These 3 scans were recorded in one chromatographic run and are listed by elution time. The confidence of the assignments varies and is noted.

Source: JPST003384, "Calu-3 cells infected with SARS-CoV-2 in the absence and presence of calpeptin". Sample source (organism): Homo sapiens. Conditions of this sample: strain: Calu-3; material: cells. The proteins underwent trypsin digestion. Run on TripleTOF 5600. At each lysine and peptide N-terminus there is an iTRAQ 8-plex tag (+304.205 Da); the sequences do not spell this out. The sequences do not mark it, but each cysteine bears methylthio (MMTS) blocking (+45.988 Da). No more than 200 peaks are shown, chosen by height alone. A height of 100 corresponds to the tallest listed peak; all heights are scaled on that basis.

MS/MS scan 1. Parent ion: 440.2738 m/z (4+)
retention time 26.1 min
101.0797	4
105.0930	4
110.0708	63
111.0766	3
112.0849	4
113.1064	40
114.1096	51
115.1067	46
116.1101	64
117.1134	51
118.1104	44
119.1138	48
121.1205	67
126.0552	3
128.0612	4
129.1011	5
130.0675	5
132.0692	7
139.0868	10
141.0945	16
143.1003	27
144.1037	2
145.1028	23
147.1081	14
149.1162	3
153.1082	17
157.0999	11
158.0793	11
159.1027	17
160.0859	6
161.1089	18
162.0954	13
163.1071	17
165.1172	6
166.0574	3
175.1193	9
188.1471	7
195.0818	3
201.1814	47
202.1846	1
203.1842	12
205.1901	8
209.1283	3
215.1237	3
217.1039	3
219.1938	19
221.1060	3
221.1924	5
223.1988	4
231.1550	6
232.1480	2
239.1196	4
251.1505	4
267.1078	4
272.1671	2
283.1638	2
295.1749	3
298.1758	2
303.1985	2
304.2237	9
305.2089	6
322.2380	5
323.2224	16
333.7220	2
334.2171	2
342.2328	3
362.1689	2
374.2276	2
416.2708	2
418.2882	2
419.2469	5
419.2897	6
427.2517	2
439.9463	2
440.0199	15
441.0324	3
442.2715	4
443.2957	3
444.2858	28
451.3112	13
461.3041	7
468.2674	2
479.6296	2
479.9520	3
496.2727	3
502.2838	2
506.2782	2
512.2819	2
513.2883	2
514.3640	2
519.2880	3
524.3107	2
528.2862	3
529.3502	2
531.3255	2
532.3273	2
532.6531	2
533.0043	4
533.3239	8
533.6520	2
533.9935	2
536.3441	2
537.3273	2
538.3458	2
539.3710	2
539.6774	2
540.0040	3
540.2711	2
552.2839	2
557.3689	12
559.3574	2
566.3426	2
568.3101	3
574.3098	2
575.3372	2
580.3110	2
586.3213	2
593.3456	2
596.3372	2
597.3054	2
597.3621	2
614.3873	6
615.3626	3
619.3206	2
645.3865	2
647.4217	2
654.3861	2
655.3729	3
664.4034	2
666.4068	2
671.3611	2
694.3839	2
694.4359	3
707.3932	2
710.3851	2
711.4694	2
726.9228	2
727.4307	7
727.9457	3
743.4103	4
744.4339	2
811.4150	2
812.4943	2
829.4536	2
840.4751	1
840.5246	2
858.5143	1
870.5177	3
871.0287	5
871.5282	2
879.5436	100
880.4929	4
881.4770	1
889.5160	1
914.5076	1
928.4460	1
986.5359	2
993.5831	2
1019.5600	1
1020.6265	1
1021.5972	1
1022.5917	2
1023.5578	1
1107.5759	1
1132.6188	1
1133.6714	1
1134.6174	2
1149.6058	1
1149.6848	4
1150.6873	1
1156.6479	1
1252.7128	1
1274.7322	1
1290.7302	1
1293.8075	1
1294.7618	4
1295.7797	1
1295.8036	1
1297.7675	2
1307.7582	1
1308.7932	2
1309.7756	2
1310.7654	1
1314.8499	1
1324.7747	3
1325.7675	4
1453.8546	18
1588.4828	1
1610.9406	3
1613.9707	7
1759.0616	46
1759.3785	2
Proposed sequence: no reliable match

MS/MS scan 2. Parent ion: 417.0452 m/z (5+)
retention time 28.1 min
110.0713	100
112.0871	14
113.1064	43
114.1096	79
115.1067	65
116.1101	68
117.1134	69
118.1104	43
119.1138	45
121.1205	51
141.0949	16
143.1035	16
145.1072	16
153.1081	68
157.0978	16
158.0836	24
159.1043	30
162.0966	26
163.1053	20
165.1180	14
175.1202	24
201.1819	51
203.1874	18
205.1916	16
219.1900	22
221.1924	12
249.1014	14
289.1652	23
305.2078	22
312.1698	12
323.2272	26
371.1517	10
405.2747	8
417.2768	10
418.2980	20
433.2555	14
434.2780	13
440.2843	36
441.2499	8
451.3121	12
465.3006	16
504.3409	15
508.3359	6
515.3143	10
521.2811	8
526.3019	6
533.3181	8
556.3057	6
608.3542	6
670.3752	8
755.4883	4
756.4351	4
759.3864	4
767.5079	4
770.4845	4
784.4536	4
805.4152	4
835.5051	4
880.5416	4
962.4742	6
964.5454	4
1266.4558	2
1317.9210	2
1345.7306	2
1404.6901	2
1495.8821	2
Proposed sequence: no peptide assigned

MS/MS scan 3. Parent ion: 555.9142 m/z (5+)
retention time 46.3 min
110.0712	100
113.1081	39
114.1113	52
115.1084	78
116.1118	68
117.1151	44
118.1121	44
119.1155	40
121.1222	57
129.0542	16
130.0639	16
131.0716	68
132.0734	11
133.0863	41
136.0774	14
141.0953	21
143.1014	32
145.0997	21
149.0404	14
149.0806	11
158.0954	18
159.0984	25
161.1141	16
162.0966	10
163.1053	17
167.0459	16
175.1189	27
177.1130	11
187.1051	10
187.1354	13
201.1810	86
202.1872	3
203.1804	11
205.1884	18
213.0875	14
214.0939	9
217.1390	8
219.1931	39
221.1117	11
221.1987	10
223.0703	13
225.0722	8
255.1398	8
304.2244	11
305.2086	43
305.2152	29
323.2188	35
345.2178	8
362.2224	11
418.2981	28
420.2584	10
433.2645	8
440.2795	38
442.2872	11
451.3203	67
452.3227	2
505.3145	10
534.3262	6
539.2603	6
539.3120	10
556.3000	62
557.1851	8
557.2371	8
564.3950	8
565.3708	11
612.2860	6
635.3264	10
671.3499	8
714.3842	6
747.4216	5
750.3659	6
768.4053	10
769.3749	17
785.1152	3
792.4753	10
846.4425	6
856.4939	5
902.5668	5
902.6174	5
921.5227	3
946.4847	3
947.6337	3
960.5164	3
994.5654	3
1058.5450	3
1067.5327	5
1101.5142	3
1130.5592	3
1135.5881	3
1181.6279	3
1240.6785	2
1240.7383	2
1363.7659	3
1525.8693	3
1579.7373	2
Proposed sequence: no reliable match